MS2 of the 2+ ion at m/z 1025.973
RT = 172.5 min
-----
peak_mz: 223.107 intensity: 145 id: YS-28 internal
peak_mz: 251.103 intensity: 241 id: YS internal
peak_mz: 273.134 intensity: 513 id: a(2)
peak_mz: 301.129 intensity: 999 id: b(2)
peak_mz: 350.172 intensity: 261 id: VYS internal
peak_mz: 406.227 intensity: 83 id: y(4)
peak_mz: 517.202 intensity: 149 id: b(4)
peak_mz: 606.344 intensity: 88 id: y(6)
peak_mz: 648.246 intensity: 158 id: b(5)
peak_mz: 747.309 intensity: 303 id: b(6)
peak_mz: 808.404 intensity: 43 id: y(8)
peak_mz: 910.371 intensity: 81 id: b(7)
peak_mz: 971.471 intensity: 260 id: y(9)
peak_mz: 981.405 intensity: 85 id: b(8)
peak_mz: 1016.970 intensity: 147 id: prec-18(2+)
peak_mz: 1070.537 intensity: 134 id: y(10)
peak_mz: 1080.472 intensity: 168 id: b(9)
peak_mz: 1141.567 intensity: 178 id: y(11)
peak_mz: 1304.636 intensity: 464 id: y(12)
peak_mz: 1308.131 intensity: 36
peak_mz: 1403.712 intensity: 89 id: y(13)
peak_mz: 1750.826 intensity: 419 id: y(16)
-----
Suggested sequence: HYTDMVYAVYSDSLSTAK (confidence 98%)
Modified residues: none | Calculated mass: 2049.9354 Da | Share of listed intensity explained: 99% | Backbone bonds with an ion: 10 of 17 | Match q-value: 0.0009 | Protein: Imelysin-like domain-containing protein (PP_0913, Q88PD7) | Organism: Pseudomonas putida | Measured neutral mass: 2049.931 Da

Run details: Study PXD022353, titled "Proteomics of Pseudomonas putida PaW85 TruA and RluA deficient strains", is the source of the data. Sample from Pseudomonas putida KT2440. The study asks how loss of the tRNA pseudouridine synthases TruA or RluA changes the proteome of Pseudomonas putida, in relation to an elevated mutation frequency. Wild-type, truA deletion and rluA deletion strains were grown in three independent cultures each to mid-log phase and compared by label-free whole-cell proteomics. Proteins were digested with trypsin. The instrument in this experiment was LTQ Orbitrap XL.